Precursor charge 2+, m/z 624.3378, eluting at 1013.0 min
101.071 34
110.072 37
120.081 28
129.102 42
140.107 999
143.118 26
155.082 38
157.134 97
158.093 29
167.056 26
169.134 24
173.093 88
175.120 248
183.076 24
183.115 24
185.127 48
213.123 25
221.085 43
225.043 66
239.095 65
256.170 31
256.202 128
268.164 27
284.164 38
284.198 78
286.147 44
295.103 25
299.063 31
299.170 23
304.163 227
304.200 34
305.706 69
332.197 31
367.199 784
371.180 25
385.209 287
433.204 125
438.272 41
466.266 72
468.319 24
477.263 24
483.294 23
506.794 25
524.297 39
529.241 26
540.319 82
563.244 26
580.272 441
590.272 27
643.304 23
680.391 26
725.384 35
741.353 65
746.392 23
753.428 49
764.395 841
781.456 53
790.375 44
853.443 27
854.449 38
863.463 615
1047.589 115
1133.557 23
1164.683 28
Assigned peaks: 120.081 imm F; 158.093 y1-NH3; 173.093 a2; 175.120 y1; 183.076 b2-H2O; 256.202 internal K(+56.03)V-CO; 284.198 internal K(+56.03)V; 304.163 y2; 332.197 internal K(+56.03)F; 367.199 b3-H2O; 385.209 b3; 433.204 y3; 466.266 b4-H2O; 468.319 internal K(+56.03)VK(+56.03); 524.297 y7^2+; 563.244 y4-NH3; 580.272 y4; 746.392 y5-H2O; 764.395 y5; 863.463 y6; 1047.589 y7
Top hit: EAK(+56.03)VK(+56.03)FEER, 0.90
Modified residues: propionylation on K3 and propionylation on K5
Elemental formula: C56H90N14O18
Precursor mass error: +4.2 ppm
Matched intensity: 62%
Observed mass: 1246.661 Da

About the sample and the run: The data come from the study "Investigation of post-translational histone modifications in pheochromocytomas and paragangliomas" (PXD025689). The sample was sourced from Homo sapiens. Global histone post-translational modifications were profiled in formalin-fixed paraffin-embedded pheochromocytoma and paraganglioma tumours of known genetic aetiology, to complement DNA methylation data. The design compares Cluster 1A (succinate dehydrogenase-deficient, SDHx) tumours with tumours of other classes, plus one normal adrenal medulla control. Sample details: extract: histone enrichment, propionylation and phenyl isocyanate derivatisation. The digest was prepared with trypsin. Mass spectrometer: Q Exactive HF.